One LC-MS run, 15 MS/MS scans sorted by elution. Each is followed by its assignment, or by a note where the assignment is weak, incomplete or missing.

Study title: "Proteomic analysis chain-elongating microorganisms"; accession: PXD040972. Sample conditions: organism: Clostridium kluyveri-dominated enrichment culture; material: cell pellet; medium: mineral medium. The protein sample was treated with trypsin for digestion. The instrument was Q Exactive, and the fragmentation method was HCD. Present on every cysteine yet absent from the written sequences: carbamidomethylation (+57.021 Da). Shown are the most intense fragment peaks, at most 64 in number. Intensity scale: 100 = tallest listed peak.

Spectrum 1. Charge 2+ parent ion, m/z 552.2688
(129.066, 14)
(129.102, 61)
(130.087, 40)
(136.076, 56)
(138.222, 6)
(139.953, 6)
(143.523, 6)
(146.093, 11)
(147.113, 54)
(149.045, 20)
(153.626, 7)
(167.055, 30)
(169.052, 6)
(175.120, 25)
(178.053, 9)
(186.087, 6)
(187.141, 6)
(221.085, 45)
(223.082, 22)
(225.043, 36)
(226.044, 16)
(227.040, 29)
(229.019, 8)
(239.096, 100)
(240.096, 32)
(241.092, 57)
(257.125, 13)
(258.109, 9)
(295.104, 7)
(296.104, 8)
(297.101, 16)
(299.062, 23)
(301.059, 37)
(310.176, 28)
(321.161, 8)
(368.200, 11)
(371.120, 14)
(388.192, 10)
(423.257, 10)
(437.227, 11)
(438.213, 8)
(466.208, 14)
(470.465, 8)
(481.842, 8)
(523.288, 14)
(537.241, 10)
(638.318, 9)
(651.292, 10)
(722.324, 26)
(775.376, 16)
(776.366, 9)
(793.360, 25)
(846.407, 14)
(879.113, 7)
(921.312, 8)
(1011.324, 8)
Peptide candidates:
* AGQAHDAAAYK at M+1: 0.99
Labelled peaks: b2+ (129.066), y1-H2O+ (129.102), y1-NH3+ (130.087), imm Y (136.076), y1+ (147.113), b3-NH3+ (240.096), b3+ (257.125), int DAA (258.109), y2+ (310.176), y7++ (388.192), y5+ (523.288), y6+ (638.318), b7+ (651.292), b8+ (722.324), y7+ (775.376), b9+ (793.360), y8+ (846.407)

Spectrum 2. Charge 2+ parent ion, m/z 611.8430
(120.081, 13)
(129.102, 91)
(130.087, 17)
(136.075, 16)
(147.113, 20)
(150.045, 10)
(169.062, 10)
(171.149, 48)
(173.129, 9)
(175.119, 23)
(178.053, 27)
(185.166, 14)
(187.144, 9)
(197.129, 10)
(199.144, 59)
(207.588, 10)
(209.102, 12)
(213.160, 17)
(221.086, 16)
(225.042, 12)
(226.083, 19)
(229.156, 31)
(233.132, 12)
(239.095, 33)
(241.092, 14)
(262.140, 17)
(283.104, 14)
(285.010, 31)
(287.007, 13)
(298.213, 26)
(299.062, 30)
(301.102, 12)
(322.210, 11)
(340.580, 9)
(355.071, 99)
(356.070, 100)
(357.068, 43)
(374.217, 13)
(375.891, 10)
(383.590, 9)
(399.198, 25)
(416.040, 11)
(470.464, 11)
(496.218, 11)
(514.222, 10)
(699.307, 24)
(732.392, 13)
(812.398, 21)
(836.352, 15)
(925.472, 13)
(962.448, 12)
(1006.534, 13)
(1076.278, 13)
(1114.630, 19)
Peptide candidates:
* VVVLLGQN[+0.9840]HDK: 0.95
Mass error: -0.2 ppm
Labelled peaks: y1-H2O+ (129.102), y1-NH3+ (130.087), y1+ (147.113), a2+ (171.149), b2+ (199.144), y2+ (262.140), b3+ (298.213), y3+ (399.198), y4-H2O+ (496.218), y4+ (514.222), y6+ (699.307), y7+ (812.398), y8+ (925.472), y9-H2O+ (1006.534)

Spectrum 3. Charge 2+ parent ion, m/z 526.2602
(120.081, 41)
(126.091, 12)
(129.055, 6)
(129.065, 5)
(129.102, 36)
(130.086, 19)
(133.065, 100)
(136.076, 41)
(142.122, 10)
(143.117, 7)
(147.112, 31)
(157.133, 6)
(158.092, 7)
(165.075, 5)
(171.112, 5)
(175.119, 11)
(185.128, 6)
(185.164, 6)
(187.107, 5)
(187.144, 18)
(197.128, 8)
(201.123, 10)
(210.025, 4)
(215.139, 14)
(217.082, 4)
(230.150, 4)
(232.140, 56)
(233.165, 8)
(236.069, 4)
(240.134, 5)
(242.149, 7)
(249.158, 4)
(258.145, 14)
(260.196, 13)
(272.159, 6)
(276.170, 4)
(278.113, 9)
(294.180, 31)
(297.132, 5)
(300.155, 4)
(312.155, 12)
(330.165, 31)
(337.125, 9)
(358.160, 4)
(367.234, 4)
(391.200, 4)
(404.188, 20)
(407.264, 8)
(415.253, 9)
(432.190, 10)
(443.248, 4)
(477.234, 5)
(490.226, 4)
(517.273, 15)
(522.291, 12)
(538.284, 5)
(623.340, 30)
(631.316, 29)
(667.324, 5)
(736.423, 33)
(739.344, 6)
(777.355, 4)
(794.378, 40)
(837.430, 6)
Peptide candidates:
* SGIYNLGN[+0.9840]GR: 0.99
Mass error: -3.4 ppm
Labelled peaks: imm Y (136.076), y1-NH3+ (158.092), y1+ (175.119), a3+ (230.150), y2+ (232.140), b3-H2O+ (240.134), b3+ (258.145), int IYN (391.200), y4+ (404.188), y5+ (517.273), y6+ (631.316), y7-NH3+ (777.355), y7+ (794.378)

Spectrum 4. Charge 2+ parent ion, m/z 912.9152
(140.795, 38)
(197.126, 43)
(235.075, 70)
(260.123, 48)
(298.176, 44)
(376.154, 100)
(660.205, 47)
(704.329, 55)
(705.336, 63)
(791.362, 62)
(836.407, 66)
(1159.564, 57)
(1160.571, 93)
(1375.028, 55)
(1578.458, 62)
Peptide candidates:
* DIM[+15.9949]SSNPVTASPDMDVK at M+2: 0.90
Labelled peaks: int TAS (260.123), int PVT (298.176), b3+ (376.154), y6+ (704.329), y6+ isotope (705.336), y7+ (791.362), y11+ (1159.564), y11+ isotope (1160.571)

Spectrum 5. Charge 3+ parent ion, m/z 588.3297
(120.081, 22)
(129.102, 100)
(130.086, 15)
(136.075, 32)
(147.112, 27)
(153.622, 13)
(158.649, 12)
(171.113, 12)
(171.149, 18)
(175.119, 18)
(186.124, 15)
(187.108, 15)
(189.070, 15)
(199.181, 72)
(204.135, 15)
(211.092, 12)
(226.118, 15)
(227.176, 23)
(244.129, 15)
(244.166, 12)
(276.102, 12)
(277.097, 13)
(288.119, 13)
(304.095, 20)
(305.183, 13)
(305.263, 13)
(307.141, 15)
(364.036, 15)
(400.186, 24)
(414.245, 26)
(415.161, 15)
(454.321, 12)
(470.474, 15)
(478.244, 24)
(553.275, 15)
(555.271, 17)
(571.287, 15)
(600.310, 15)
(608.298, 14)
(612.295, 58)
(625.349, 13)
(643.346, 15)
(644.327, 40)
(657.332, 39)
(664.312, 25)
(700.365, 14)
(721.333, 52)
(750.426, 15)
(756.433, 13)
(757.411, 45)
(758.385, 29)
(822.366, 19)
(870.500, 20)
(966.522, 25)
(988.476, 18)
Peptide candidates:
* LINNN[+0.9840]KVVGVVGSYASK: 0.25
* LINN[+0.9840]NKVVGVVGSYASK: 0.20
* LIN[+0.9840]NNKVVGVVGSYASK: 0.20
* LINNNKVVGVVGSYASK at M+1: 0.05
* something else: 0.30
The extra dalton could be deamidation or an isotope peak.
Labelled peaks for the first candidate: y1-H2O+ (129.102), y1-NH3+ (130.086), imm Y (136.075), y1+ (147.112), a2+ (199.181), int VGS-H2O (226.118), b2+ (227.176), int VGS (244.129), y3+ (305.183), y5+ (555.271), y6+ (612.295), y10+ (966.522)

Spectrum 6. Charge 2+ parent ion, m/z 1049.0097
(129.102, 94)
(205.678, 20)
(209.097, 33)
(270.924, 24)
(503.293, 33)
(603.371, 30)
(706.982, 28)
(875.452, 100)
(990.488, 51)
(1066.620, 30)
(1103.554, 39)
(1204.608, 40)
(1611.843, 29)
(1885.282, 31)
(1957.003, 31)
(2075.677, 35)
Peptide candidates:
* EIKDNYETLDGTDVTVAGR at M+1: 0.85
* something else: 0.15
Labelled peaks: y5+ (503.293), y9+ (875.452), y10+ (990.488), y11+ (1103.554), y12+ (1204.608)

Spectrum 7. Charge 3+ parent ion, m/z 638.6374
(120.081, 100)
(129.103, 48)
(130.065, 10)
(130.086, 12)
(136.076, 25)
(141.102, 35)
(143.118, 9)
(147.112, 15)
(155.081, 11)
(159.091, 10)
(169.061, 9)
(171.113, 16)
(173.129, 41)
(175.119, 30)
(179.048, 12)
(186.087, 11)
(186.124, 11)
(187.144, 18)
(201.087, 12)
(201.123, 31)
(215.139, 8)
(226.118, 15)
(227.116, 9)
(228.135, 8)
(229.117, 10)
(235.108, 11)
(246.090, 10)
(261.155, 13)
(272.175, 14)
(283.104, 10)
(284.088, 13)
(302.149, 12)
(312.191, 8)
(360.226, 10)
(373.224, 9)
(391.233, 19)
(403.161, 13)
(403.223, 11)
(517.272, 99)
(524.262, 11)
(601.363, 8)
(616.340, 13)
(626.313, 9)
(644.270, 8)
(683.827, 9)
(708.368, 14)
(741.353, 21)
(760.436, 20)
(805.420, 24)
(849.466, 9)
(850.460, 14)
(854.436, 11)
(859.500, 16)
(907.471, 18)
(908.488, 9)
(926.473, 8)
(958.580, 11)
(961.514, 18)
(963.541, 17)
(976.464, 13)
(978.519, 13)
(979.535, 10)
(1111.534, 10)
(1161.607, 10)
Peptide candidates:
* QGDFVDLCAGPHVPSTGR at M+1: 0.99
Labelled peaks: imm F (120.081), b2-NH3+ (169.061), y1+ (175.119), b2+ (186.087), int AGP (226.118), b3-H2O+ (283.104), b3-NH3+ (284.088), y5+ (517.272), y6+ (616.340), y12++ (626.313), b6-H2O+ (644.270), y13++ (683.827), y8+ (850.460), y9+ (907.471), y10+ (978.519)

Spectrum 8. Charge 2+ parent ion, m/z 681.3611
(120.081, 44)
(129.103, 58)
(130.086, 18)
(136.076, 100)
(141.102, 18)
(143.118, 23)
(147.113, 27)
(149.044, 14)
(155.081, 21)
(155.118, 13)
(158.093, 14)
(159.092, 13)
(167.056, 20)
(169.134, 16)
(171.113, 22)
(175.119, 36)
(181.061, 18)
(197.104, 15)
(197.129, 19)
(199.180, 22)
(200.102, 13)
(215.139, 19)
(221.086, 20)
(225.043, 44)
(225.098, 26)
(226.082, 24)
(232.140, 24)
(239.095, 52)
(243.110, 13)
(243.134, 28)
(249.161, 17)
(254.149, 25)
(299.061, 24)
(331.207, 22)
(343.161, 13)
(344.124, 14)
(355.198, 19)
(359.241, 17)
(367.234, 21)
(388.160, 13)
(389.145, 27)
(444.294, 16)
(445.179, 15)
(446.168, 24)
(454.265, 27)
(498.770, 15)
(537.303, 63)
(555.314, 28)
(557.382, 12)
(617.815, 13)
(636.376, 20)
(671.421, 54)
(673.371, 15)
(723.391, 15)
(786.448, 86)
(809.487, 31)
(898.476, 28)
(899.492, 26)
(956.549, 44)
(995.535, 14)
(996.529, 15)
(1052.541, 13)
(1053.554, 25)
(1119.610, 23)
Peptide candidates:
* QNYGIN[+0.9840]NLLVGR: 0.98
Mass error: -1.7 ppm
Labelled peaks: imm Y (136.076), y1-NH3+ (158.093), y1+ (175.119), b2-H2O+ (225.098), b2-NH3+ (226.082), y2+ (232.140), b2+ (243.110), y3+ (331.207), int IN[+0.9840]N (343.161), b3-H2O+ (388.160), b3-NH3+ (389.145), y4+ (444.294), b4-H2O+ (445.179), b4-NH3+ (446.168), y5+ (557.382), y6+ (671.421), y7+ (786.448), y9+ (956.549), y10+ (1119.610)

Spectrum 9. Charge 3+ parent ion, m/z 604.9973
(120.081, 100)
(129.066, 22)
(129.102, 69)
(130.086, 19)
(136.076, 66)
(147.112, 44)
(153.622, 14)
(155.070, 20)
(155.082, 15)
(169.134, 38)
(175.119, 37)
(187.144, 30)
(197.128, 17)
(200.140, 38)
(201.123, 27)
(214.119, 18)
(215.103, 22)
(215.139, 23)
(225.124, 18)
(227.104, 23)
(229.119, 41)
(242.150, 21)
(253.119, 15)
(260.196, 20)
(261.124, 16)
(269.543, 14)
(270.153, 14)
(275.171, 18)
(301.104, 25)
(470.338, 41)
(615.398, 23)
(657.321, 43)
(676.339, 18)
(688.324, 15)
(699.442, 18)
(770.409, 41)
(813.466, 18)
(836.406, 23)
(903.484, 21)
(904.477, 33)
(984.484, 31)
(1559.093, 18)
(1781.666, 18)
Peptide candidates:
* IREEEIVDEASAPIIK at M+1: 0.99
Labelled peaks: y1-H2O+ (129.102), y1-NH3+ (130.086), y1+ (147.112), y3++ (187.144), y2+ (260.196), y4+ (470.338), b5+ (657.321), y7+ (699.442), b6+ (770.409), b8+ (984.484)

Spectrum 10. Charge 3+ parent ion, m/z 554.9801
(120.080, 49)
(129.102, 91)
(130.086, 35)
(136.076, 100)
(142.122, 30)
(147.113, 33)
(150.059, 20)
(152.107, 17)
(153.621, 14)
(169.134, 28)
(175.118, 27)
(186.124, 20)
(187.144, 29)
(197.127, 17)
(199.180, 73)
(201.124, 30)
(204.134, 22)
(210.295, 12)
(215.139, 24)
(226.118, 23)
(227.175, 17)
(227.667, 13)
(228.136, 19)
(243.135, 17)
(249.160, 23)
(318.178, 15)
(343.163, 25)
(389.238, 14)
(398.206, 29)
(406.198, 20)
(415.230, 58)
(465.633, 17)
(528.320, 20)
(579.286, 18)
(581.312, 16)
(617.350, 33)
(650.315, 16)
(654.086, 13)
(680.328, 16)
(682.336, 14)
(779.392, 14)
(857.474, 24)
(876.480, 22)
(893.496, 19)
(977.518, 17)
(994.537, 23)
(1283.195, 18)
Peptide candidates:
* IIDLNVHTVELPNGK at M+1: 0.99
Labelled peaks: y1-H2O+ (129.102), y1-NH3+ (130.086), y1+ (147.113), y2-H2O+ (186.124), a2+ (199.180), y2+ (204.134), b2+ (227.175), y3+ (318.178), int DLN (343.163), y4-NH3+ (398.206), y4+ (415.230), y5+ (528.320), y8+ (857.474), y9-NH3+ (977.518), y9+ (994.537)

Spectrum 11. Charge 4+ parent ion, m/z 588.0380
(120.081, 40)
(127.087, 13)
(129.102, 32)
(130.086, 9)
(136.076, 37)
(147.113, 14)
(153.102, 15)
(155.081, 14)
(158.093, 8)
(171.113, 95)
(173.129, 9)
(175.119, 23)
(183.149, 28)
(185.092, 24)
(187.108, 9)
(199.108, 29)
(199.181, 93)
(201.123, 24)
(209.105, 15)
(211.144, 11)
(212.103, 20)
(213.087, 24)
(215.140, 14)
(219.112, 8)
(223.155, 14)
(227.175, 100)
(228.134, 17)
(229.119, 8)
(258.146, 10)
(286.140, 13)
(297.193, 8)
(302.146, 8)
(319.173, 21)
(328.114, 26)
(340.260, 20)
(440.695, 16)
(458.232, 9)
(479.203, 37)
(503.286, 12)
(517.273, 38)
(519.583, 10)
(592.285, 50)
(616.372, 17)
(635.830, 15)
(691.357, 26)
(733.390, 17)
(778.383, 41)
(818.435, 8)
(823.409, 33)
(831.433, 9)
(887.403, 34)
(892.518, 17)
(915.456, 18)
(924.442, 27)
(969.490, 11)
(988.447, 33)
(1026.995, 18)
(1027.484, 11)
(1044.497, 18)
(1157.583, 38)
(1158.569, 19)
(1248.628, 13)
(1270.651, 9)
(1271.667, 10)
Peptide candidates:
* TPPDDSTGVAHILEHSVLCGSR at M+1: 0.99
Labelled peaks: y1-NH3+ (158.093), a2+ (171.113), y1+ (175.119), b2+ (199.108), int GVA (228.134), int TGV (258.146), y3-NH3+ (302.146), y3+ (319.173), int PDD (328.114), y8++ (458.232), y4+ (479.203), y5+ (592.285), y11++ (635.830), y6+ (691.357), y7+ (778.383), y8+ (915.456), y18++ (969.490), y19++ (1026.995), y9+ (1044.497), y10+ (1157.583), y11+ (1270.651)

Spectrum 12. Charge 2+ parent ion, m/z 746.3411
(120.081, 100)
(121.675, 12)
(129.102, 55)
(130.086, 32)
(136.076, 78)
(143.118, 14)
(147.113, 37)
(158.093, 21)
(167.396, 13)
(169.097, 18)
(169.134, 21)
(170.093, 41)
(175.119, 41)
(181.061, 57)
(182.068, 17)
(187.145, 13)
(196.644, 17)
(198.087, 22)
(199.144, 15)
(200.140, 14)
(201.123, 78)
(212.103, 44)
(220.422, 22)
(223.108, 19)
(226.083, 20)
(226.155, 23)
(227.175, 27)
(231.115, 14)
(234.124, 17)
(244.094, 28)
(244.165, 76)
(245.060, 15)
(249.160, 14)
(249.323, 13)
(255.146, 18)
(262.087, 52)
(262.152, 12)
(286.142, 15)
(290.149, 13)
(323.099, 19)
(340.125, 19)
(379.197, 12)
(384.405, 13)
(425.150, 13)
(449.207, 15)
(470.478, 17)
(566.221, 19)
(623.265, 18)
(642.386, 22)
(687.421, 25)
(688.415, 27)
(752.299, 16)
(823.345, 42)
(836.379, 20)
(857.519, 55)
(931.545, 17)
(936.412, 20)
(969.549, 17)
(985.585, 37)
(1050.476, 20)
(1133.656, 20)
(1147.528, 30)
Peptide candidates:
* DLDPNLAEMAMDR at M+1: 0.90
Labelled peaks: y1-NH3+ (158.093), y1+ (175.119), a2+ (201.123), y2+ (290.149), y5+ (623.265), y6+ (752.299), y7+ (823.345), y9+ (1050.476), y10+ (1147.528)

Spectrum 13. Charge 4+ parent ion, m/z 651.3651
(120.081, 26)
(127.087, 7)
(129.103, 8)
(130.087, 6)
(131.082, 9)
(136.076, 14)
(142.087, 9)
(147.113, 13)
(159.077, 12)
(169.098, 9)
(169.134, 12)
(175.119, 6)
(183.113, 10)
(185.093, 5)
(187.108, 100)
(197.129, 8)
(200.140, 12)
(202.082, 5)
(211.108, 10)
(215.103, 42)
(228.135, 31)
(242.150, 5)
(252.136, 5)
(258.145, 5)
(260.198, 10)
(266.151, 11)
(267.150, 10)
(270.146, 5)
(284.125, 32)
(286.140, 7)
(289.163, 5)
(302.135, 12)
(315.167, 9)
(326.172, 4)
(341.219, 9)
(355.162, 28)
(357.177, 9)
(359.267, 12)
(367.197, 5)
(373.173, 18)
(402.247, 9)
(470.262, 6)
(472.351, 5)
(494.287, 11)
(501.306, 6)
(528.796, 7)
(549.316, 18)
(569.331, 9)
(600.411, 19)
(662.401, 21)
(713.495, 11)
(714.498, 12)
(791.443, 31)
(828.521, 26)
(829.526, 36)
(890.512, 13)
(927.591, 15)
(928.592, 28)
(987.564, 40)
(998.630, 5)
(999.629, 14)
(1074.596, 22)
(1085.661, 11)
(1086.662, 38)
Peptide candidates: unidentified

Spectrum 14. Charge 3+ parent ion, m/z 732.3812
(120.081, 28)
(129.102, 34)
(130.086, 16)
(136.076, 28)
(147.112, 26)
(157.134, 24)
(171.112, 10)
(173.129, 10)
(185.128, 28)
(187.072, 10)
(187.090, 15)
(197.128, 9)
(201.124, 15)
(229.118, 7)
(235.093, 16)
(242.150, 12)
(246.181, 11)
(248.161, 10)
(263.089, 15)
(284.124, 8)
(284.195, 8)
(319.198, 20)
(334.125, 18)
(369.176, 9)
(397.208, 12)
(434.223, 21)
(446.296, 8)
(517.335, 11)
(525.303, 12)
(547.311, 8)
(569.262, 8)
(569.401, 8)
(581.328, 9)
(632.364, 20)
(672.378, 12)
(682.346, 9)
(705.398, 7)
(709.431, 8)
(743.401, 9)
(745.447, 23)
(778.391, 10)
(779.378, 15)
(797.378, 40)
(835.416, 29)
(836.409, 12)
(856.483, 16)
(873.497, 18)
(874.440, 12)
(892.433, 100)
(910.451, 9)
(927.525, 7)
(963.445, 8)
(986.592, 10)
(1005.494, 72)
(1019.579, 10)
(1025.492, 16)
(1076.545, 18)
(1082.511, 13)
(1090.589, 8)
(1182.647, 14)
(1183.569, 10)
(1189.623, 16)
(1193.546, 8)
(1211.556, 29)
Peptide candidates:
* MMAFKPDALIALGGGSSIDATK at M+1: 0.99
Labelled peaks: imm F (120.081), y1-H2O+ (129.102), y1-NH3+ (130.086), y1+ (147.112), int AL-CO (157.134), int LG (171.112), int SI-CO (173.129), int AL (185.128), int DA (187.072), int SI (201.124), int ID (229.118), a2+ (235.093), int ALG (242.150), y2+ (248.161), b2+ (263.089), int PDA (284.124), y3+ (319.198), b3+ (334.125), int PDAL (397.208), y4+ (434.223), y5+ (547.311), int PDALIA (581.328), y8+ (778.391), y9+ (835.416), y10-H2O+ (874.440), y10+ (892.433), b9+ (1005.494), y12+ (1076.545), b11+ (1189.623)

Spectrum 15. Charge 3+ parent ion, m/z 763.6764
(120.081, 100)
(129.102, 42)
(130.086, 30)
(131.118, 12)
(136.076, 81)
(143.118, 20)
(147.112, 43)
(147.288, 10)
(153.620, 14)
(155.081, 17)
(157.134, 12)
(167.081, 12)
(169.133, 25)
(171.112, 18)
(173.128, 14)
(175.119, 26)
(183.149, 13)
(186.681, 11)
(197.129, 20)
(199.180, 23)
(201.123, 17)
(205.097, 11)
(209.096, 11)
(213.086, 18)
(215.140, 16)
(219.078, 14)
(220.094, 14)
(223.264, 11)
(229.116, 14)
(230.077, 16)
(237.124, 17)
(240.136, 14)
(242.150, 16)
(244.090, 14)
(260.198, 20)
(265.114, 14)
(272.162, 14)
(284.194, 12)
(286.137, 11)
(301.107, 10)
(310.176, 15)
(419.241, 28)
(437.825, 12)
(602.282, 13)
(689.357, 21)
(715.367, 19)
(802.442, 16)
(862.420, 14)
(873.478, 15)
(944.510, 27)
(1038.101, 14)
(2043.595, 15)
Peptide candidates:
* YTDSQGMDALQESFIEYYK at M+1: 0.90
Labelled peaks: imm F (120.081), y1-H2O+ (129.102), y1-NH3+ (130.086), imm Y (136.076), y1+ (147.112), y3++ (237.124), b2+ (265.114), y2+ (310.176), y4+ (602.282), y5+ (715.367), y6+ (862.420)